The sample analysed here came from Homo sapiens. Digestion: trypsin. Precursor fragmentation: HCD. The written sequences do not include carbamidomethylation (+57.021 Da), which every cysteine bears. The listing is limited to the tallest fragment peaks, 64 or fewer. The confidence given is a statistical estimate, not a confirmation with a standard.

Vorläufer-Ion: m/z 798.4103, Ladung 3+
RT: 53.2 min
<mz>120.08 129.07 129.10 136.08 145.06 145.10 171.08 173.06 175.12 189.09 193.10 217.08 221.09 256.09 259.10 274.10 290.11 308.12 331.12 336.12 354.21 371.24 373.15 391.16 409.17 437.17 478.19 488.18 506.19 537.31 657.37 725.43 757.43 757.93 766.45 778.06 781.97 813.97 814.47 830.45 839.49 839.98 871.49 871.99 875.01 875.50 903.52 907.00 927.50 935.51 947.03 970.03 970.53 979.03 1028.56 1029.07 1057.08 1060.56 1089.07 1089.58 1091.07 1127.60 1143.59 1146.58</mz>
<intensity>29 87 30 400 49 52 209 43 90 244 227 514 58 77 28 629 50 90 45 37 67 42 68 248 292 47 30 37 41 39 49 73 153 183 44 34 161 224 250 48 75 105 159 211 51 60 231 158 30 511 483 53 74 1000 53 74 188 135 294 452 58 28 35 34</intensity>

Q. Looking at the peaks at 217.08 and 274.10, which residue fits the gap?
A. The match is glycine (G): gap 57.02, residue mass 57.02.

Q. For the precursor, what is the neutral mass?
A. 2392.209 Da. Working: subtract the proton mass 1.00728 from the m/z, then multiply by 3.

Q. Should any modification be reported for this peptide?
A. Yes. Modification entry: oxidation on M18.

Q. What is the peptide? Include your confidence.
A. TDGYSGADISIIVRDALM[+15.9949]QPVR, very high, 99%

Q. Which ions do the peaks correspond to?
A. 979.03 = y18^2 | 274.10 = b3 | 217.08 = b2 | 935.51 = y17^2 | 947.03 = y18-64^2 | 1089.58 = y20^2 isotope | 136.08 = immonium Y | 1089.07 = y20^2 | 409.17 = a4 | 814.47 = y14^2 isotope | 189.09 = a2 | 903.52 = y17-64^2 | 193.10 = GY-28 internal | 813.97 = y14^2 | 871.99 = y15^2 isotope | 1057.08 = y20-64^2 | 757.93 = y13^2 isotope | 781.97 = y14-64^2 | 871.49 = y15^2 | 907.00 = y16^2 | 757.43 = y13^2 | 1060.56 = y19^2 | 308.12 = GYS internal | 175.12 = y1 | 129.07 = GA internal | 256.09 = b3-18 | 839.49 = y15-64^2 | 970.53 = y18-18^2 isotope | 725.43 = y13-64^2 | 354.21 = y3-17 | 875.50 = y16-64^2 isotope | 221.09 = GY internal | 970.03 = y18-18^2 | 1028.56 = y19-64^2 | 875.01 = y16-64^2 | 290.11 = GYS-18 internal | 657.37 = y11^2 | 145.06 = SG internal | 830.45 = y7 | 437.17 = b4 | 331.12 = SGAD internal | 766.45 = y7-64 | 173.06 = DG internal | 371.24 = y3 | 506.19 = b5-18 | 336.12 = DGY internal | 1146.58 = y21^2

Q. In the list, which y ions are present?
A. y1, y3, y7, y11, y13, y14, y15, y16, y17, y18, y19, y20 and y21.

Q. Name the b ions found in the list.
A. b2, b3 and b4.

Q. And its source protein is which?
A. Vacuolar protein sorting-associated protein 4B (VPS4B, O75351), residues 333 to 354.